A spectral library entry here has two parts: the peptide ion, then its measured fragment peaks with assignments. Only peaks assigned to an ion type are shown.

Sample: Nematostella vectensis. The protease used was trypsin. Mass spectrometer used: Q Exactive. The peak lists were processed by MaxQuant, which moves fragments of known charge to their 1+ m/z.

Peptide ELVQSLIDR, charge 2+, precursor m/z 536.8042
> 84.045   0.139 (E-H2O immonium)
> 86.097   1.000 (L/I immonium)
> 101.071   0.123 (Q immonium)
> 102.055   0.102 (a(1)+)
> 175.119   0.355 (y(1)+)
> 215.139   0.366 (a(2)+)
> 225.123   0.057 (b(2)-H2O+)
> 243.133   0.262 (b(2)+)
> 290.144   0.065 (y(2)+)
> 324.192   0.048 (b(3)-H2O+)
> 403.230   0.080 (y(3)+)
> 516.317   0.059 (y(4)+)
> 603.346   0.314 (y(5)+)
> 713.394   0.095 (y(6)-H2O+)
> 714.375   0.092 (y(6)-NH3+)
> 731.401   0.250 (y(6)+)
> 830.471   0.153 (y(7)+)
Reliability: very strong

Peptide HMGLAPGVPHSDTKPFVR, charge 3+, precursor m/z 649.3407
> 155.082   0.028 (int(PG))
> 175.119   0.062 (y(1)+)
> 207.124   0.061 (int(PH-CO))
> 226.155   0.032 (int(KP))
> 235.119   0.157 (int(PH))
> 241.112   0.089 (a(2)+)
> 254.150   0.033 (int(PGV))
> 269.106   0.363 (b(2)+)
> 302.153   0.036 (int(MGL))
> 308.118   0.033 (b(3)-H2O+)
> 326.127   0.042 (b(3)+)
> 411.217   0.041 (a(4)+)
> 437.179   0.028 (int(PHSD))
> 439.213   0.066 (b(4)+)
> 482.254   0.027 (a(5)+)
> 510.249   0.166 (b(5)+)
> 518.308   0.128 (y(4)+)
> 664.323   0.079 (b(7)+)
> 735.397   0.072 (a(8)+)
> 747.453   0.116 (y(6)+)
> 763.391   0.248 (b(8)+)
> 862.479   0.088 (y(7)+)
> 949.508   0.270 (y(8)+)
> 1068.554   0.039 (y(9)-H2O+)
> 1086.566   0.186 (y(9)+)
> 1165.612   0.156 (y(10)-H2O+)
> 1183.621   1.000 (y(10)+)
> 1418.756   0.029 (y(13)-H2O+)
> 1436.763   0.481 (y(13)+)
> 1507.800   0.125 (y(14)+)
> 1677.902   0.292 (y(16)+)
> 1808.948   0.185 (y(17)+)
> 1946.006   0.997 (prec+)
Reliability: very strong